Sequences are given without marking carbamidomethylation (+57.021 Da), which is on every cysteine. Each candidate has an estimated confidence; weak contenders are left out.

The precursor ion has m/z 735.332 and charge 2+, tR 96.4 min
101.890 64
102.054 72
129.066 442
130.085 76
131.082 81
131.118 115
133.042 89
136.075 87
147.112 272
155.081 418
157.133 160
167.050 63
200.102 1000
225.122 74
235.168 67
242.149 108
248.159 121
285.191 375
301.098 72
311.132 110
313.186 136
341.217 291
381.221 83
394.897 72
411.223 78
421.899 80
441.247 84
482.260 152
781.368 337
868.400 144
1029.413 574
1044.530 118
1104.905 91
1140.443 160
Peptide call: AGALQ(deam)CSPSDAYTK
Confidence: 98%
Mods: deamidation on Q5
Calculated mass: 1468.6504 Da
Cleavages seen: 9 of 13
Protein's organism: Homo sapiens
Peak annotations:
ion	m/z
y1	147.112
y2	248.159
y3	411.223
y4	482.260
y7	781.368
y8	868.400
b2	129.066
b3	200.102
b4	313.186
y1-17	130.085
y10-17	1140.443
a4	285.191
internal-GAL	242.149
imm C(cam)	133.042
imm Y	136.075

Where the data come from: Sample source (organism): Homo sapiens. The sample: method: SILAC spike-in standard, Q Exactive LC-MS/MS. Digestion protease: trypsin. Fragmentation was done with HCD.